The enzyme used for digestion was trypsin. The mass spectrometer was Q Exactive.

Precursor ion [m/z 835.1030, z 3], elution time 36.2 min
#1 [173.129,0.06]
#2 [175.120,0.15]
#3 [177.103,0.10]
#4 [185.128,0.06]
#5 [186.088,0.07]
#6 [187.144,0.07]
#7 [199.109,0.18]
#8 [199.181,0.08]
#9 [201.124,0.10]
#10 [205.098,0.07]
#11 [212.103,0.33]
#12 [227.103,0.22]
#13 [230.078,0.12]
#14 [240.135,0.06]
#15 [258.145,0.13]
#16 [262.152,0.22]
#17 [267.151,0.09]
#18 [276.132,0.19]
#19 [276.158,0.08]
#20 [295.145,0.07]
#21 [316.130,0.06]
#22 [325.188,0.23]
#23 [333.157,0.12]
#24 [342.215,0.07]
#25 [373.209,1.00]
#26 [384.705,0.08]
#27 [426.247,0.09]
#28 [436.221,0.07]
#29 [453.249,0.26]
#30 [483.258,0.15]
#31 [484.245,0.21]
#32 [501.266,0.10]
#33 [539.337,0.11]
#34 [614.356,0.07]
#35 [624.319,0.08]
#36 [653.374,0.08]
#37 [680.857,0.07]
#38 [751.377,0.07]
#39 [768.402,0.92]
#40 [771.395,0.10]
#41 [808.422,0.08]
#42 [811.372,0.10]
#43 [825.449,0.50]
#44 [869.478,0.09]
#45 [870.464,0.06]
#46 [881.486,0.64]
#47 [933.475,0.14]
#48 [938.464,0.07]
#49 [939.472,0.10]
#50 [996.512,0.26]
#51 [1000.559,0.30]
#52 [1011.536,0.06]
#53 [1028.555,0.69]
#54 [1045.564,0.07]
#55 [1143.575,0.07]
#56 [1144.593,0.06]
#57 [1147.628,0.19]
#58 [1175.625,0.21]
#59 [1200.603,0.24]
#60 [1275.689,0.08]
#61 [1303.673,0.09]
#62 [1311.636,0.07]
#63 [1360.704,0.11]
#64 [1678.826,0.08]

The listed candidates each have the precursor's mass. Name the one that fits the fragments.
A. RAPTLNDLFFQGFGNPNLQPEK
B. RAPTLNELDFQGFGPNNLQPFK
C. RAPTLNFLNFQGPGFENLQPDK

Which one? A, RAPTLNDLFFQGFGNPNLQPEK.

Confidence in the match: high, 99%
Peak labels: 177.10 [int. GF-CO]; 186.09 [int. QG]; 199.11 [int. PT]; 205.10 [int. GF]; 212.10 [int. NP]; 227.10 [int. PE]; 230.08 [int. ND]; 258.15 [y2-H2O]; 267.15 [int. FF-CO]; 276.16 [y2]; 295.15 [int. FF]; 325.19 [int. PNL]; 333.16 [int. FQG]; 373.21 [y3]; 384.71 [b7++]; 426.25 [b4]; 453.25 [int. PNLQ]; 483.26 [y4-H2O]; 484.25 [y4-NH3]; 501.27 [y4]; 539.34 [b5]; 614.36 [y5]; 653.37 [b6]; 680.86 [b12++]; 751.38 [b7-NH3]; 768.40 [b7]; 808.42 [y7-NH3]; 825.45 [y7]; 881.49 [b8]; 996.51 [y9]; 1000.56 [a9]; 1011.54 [b9-NH3]; 1028.56 [b9]; 1143.58 [y10]; 1147.63 [a10]; 1175.63 [b10]; 1200.60 [y11]; 1275.69 [a11]; 1303.67 [b11]; 1311.64 [y12-NH3]; 1360.70 [b12]; 1678.83 [b15]